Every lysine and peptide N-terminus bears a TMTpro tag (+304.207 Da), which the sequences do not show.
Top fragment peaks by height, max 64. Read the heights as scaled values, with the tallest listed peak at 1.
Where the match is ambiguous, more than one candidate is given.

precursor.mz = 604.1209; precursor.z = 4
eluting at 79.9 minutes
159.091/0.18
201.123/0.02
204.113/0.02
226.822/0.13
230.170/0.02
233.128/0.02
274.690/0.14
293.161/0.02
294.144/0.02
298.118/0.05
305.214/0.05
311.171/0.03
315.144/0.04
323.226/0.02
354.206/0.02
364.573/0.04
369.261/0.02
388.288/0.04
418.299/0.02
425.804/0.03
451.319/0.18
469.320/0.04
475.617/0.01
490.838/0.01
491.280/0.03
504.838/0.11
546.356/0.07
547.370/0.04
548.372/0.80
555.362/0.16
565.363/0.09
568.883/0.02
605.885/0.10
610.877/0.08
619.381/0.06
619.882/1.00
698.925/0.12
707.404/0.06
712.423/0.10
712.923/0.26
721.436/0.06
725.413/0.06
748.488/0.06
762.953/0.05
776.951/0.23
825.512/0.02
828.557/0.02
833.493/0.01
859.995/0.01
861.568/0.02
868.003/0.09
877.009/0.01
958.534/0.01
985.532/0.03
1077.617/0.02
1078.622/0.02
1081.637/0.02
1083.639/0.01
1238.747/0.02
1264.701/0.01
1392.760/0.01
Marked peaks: {"159.09": "Imm-W", "201.12": "internal-LS", "274.69": "y2++", "305.21": "tag ion", "315.14": "internal-WQ", "369.26": "b1++", "425.80": "b2++", "451.32": "y1", "469.32": "b3++", "504.84": "b4++", "546.36": "b5-H2O++", "548.37": "y2", "555.36": "b5++", "610.88": "b6-H2O++", "619.88": "b6++", "712.92": "b7++", "748.49": "y4", "776.95": "b8++", "833.49": "b9++", "861.57": "y5", "868.00": "b10-H2O++", "877.01": "b10++", "1238.75": "b6"}
Call: KLSATEWQISLPK (prob. 99%)
Elemental formula: C93[13C]21H188N20[15N]6O29; Monoisotopic mass: 2412.4562 Da; Matched intensity: 71%; Cleavages seen: 12 of 12; Organism: Bdellovibrio bacteriovorus; Observed mass: 2412.454 Da; Stretches of unproven order: none

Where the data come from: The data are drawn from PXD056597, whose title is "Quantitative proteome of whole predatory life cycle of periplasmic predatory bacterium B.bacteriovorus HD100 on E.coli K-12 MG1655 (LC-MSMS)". Source organism: Bdellovibrio bacteriovorus HD100. Recorded for this sample: strain: HD100 and K-12 MG1655; material: cell pellet; genotype: wild type; medium: Ca/HEPES buffer. Digested with trypsin. Note that the instrument was Orbitrap Fusion Lumos.